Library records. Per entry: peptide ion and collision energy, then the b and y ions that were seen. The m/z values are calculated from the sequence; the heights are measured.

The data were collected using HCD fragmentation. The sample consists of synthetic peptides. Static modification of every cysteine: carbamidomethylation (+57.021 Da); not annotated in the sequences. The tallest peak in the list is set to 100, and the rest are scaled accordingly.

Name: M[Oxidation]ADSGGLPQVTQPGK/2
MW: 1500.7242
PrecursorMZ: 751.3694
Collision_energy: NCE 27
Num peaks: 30
147.113 2 y1
204.134 3 y2
219.080 24 b2
301.187 65 y3
334.107 15 b3
421.139 9 b4
427.740 3 y8 2+
429.246 7 y4
478.160 3 b5
484.282 1 y9 2+
530.293 17 y5
535.182 8 b6
584.820 1 y12 2+
629.362 7 y6
642.333 1 y13 2+
648.266 30 b7
745.319 1 b8
757.420 2 y7
854.473 100 y8
873.377 3 b9
967.557 6 y9
972.445 6 b10
1024.579 9 y10
1073.493 3 b11
1081.600 15 y11
1168.632 14 y12
1201.552 7 b12
1283.659 12 y13
1298.604 1 b13
1354.696 2 y14

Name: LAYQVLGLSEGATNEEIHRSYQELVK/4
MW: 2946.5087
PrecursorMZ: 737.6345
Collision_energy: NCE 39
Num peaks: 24
147.113 100 y1
185.128 62 b2
246.181 53 y2
348.192 24 b3
359.265 29 y3
476.250 34 b4
488.308 18 y4
575.319 35 b5
580.315 14 y9 2+
616.366 7 y5
636.857 8 y10 2+
701.378 20 y11 2+
745.424 27 b7
765.899 14 y12 2+
822.921 28 y13 2+
873.444 33 y14 2+
908.963 17 y15 2+
937.474 54 y16 2+
1001.995 13 y17 2+
1022.563 23 y8
1045.511 19 y18 2+
1130.564 20 y20 2+
1159.622 25 y9
1272.706 10 y10

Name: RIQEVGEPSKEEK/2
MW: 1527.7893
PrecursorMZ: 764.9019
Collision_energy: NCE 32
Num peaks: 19
147.113 9 y1
270.192 2 b2
276.155 26 y2
398.251 3 b3
405.198 17 y3
527.294 10 b4
533.293 9 y4
620.325 3 y5
626.362 15 b5
627.328 39 b11 2+
683.383 12 b6
691.849 61 b12 2+
717.378 42 y6
812.426 100 b7
903.442 6 y8
996.511 21 b9
1002.510 7 y9
1124.606 36 b10
1253.648 22 b11

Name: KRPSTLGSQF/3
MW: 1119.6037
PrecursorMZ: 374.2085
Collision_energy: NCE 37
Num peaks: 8
166.086 100 y1
235.148 2 b4 2+
285.203 9 b2
342.214 4 b6 2+
414.240 5 b8 2+
570.336 10 b5
683.420 7 b6
740.441 20 b7

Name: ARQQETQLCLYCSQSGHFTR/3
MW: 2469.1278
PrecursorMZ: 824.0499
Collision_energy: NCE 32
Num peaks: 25
175.119 12 y1
276.167 25 y2
421.709 29 b7 2+
423.235 17 y3
478.251 36 b8 2+
540.238 24 y9 2+
558.267 34 b9 2+
560.294 19 y4
613.305 29 b5
617.315 41 y5
621.770 27 y10 2+
678.312 15 y11 2+
704.347 48 y6
714.353 20 b6
832.406 19 y7
842.411 59 b7
919.438 85 y8
955.496 58 b8
1079.469 100 y9
1115.526 42 b9
1228.610 41 b10
1242.532 79 y10
1355.616 16 y11
1391.674 23 b11
1515.647 21 y12

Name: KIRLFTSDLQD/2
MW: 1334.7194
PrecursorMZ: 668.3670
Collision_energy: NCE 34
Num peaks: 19
134.045 8 y1
242.186 1 b2
262.103 27 y2
329.724 1 b5 2+
375.187 4 y3
380.247 3 b6 2+
398.287 8 b3
423.763 4 b7 2+
481.277 79 b8 2+
511.371 4 b4
537.819 26 b9 2+
601.848 13 b10 2+
658.440 12 b5
759.488 5 b6
846.520 6 b7
961.547 100 b8
1074.631 29 b9
1094.548 3 y9
1207.632 1 y10